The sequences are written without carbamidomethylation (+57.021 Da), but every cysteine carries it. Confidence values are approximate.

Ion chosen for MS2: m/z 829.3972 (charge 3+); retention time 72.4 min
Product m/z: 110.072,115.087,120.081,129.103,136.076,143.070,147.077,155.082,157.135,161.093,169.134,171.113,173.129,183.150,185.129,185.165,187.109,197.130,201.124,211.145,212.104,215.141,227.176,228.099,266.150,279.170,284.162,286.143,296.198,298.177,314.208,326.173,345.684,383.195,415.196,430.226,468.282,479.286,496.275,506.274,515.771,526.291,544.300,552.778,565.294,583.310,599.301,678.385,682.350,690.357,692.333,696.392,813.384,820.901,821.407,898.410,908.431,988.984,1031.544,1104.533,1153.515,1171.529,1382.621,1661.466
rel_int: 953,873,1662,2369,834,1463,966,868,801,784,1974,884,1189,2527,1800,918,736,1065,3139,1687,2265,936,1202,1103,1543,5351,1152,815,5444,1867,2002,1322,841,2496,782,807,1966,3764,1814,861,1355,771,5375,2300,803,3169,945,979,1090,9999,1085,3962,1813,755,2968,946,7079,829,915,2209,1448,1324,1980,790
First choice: LAVSSSHMPSSSPNPVSMPSPSFR
P(correct): 90%
Modified residues: none
Monoisotopic mass: 2485.1730 Da
Neutral mass: 2485.170 Da
Residues whose order the peaks leave open: L1-A2, V3-H7, P9-S12, P13-N14, P15-V16, P19-S20, P21-R24
Peak labels: immonium H = 110.072; immonium F = 120.081; a2 = 157.135; b2 = 185.129; internal PVS-18 = 266.150; internal PVS = 284.162; y6^2 = 345.684; y4 = 506.274; y10^2 = 552.778; b7 = 682.350; y6 = 690.357; b8 = 813.384; y7 = 821.407; y8 = 908.431; y10 = 1104.533; b12-18 = 1153.515; b12 = 1171.529; b14 = 1382.621

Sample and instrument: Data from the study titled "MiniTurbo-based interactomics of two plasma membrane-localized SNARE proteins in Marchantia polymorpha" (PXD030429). Source species: Marchantia polymorpha. Enzyme used for proteolysis: trypsin. Setup: Q Exactive, HCD.